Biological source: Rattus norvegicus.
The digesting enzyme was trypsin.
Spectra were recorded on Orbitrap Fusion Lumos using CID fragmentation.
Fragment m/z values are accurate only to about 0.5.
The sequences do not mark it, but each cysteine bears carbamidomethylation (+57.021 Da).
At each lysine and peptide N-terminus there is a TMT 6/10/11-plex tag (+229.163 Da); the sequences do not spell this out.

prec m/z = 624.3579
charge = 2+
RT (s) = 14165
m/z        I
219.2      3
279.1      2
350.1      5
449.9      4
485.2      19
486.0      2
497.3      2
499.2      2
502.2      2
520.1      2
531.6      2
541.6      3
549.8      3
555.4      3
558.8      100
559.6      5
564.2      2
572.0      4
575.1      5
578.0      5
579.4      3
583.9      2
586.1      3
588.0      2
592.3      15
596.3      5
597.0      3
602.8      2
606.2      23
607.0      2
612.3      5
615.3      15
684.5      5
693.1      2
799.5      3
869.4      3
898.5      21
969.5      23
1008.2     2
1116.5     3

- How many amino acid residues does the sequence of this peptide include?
  9 residues.

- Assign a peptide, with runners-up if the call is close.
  {"VILEDVAM[Oxidation]L": 0.99}

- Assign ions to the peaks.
  * 279.1 = y2
* 350.1 = y3
* 564.2 = y5
* 555.4 = b3
* 684.5 = b4
* 799.5 = b5
* 898.5 = b6
* 969.5 = b7
* 1116.5 = b8
* 615.3 = prec-18^2

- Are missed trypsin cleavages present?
  There are none.

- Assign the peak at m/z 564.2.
  m/z 564.2 is y5: the last 5 residues (DVAML), charge 1+.

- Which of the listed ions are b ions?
  b3, b4, b5, b6, b7 and b8.